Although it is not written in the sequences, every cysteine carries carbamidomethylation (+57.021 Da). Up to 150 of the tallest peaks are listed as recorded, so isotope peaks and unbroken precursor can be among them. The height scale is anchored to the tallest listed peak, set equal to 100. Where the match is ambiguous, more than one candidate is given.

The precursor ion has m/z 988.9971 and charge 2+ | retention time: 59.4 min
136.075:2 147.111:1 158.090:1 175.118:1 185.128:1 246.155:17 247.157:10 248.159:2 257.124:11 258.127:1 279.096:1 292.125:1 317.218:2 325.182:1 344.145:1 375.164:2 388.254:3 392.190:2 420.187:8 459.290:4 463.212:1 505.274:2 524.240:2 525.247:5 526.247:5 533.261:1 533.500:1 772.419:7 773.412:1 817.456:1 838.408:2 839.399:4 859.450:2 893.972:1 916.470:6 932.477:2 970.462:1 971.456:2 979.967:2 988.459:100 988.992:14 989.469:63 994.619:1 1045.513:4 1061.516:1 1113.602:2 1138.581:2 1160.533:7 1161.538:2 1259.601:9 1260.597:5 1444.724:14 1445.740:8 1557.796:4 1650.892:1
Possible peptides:
* AGQYIGKVDEGSPSEAAGLK 0.99
Matched intensity: 32% | Cleavages seen: 13 of 19 | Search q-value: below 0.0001
Assigned peaks: 988.992 -> p++, 1444.724 -> y15, 257.124 -> b3, 1259.601 -> y13, 420.187 -> b4, 1160.533 -> y12, 772.419 -> y8, 916.470 -> y10, 1260.597 -> y13 13C, 459.290 -> y5, 1045.513 -> y11, 1557.796 -> y16, 388.254 -> y4, 505.274 -> a5, 392.190 -> a4, 1161.538 -> y12 13C, 859.450 -> y9, 932.477 -> b9, 317.218 -> y3, 136.075 -> imm Y, 533.261 -> b5, 817.456 -> b8, 1061.516 -> b10, 258.127 -> b3 13C, 147.111 -> y1, 344.145 -> internal VDE

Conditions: Sample organism: Mytilus edulis. Recorded for this sample: material: digestive gland mitochondria; extract: phosphoprotein enrichment; treatment: hypoxia-reoxygenation (10 min anoxia, 15 min reoxygenation). The peptides come from proteins digested with trypsin. MS instrument: Q Exactive.